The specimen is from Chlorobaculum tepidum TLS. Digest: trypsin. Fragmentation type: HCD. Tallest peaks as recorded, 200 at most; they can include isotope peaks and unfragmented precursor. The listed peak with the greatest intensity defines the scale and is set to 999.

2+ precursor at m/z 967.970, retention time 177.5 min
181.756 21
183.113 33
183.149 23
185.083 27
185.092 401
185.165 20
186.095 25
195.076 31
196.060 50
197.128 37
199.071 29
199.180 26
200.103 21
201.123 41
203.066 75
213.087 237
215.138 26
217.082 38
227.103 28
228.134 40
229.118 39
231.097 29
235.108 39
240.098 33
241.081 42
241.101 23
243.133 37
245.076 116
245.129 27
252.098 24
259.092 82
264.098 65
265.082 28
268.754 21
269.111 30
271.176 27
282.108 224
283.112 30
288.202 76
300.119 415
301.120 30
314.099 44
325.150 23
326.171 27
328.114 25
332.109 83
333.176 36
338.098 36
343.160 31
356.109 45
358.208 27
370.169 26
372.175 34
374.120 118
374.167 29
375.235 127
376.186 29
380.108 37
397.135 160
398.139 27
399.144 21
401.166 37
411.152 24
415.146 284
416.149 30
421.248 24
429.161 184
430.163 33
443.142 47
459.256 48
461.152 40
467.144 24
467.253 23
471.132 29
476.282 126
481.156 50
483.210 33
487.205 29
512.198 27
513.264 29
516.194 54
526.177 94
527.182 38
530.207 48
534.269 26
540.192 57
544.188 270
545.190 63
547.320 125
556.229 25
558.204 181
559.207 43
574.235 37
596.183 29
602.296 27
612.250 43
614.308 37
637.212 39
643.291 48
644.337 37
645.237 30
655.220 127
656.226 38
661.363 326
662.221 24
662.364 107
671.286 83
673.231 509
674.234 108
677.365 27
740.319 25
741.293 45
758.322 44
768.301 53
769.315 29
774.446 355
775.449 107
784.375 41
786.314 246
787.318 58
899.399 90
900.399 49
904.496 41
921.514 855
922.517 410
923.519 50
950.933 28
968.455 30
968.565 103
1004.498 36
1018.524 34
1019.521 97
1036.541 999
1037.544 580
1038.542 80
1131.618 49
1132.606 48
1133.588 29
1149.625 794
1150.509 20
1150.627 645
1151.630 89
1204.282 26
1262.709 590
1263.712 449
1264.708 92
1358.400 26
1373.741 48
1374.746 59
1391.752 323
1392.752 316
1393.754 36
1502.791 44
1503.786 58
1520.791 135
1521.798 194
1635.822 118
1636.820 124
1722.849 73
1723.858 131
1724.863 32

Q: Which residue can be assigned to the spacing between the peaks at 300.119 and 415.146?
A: The gap amounts to 115.027; the matching residue is aspartate (D) at residue mass 115.027.

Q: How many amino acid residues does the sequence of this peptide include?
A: Peptide length = 17 residues.

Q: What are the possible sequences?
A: DPSDEELLDFLNATSLR
Estimated confidence: secure

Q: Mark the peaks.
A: 1036.541 is y9, 921.514 is y8, 1149.625 is y10, 1150.627 is y10 M+1, 1262.709 is y11, 1037.544 is y9 M+1, 673.231 is b6, 1263.712 is y11 M+1, 300.119 is b3, 922.517 is y8 M+1, 185.092 is a2, 774.446 is y7, 661.363 is y6, 1391.752 is y12, 1392.752 is y12 M+1, 415.146 is b4, 544.188 is b5, 786.314 is b7, 213.087 is b2, 282.108 is b3-18, 1521.798 is y13 M+1, 429.161 is internal PSDE, 558.204 is internal PSDEE, 397.135 is b4-18, 1520.791 is y13, 1723.858 is y15 M+1, 375.235 is y3, 655.220 is b6-18, 476.282 is y4, 547.320 is y5, 1636.820 is y14 M+1, 1635.822 is y14, 374.120 is internal DEE, 245.076 is internal DE, 674.234 is b6 M+1, 775.449 is y7 M+1, 662.364 is y6 M+1, 1019.521 is y9-17, 526.177 is b5-18, 1264.708 is y11 M+2, 899.399 is b8, 1151.630 is y10 M+2, 332.109 is internal SDE, 671.286 is internal PSDEEL, 259.092 is internal EE, 1038.542 is y9 M+2, 288.202 is y2, 203.066 is internal SD, 1722.849 is y15, 545.190 is b5 M+1, 1374.746 is y12-18 M+1, 787.318 is b7 M+1, 1503.786 is y13-18 M+1, 516.194 is a5, 768.301 is b7-18, 923.519 is y8 M+2, 900.399 is b8 M+1, 1131.618 is y10-18, 459.256 is y4-17, 1373.741 is y12-18, 1132.606 is y10-17, 356.109 is internal DEE-18, 1502.791 is y13-18, 314.099 is internal SDE-18, 758.322 is a7, 559.207 is internal PSDEE M+1, 241.081 is internal EE-18, 201.123 is internal SL, 904.496 is y8-17, 228.134 is internal LN, 461.152 is internal SDEE, 229.118 is internal LD, 527.182 is b5-18 M+1, 656.226 is b6-18 M+1, 217.082 is internal DE-28, 644.337 is y6-17, 243.133 is internal EL, 1393.754 is y12 M+2, 1018.524 is y9-18, 372.175 is internal EEL, 430.163 is internal PSDE M+1, 183.113 is internal SL-18, 1724.863 is y15 M+2, 195.076 is b2-18, 416.149 is b4 M+1, 283.112 is b3-18 M+1, 301.120 is b3 M+1, 645.237 is a6, 376.186 is internal LDF, 374.167 is internal NATS, 487.205 is internal DEEL, 231.097 is internal EE-28, 271.176 is y2-17, 398.139 is b4-18 M+1, 358.208 is y3-17, 215.138 is internal EL-28, 186.095 is a2 M+1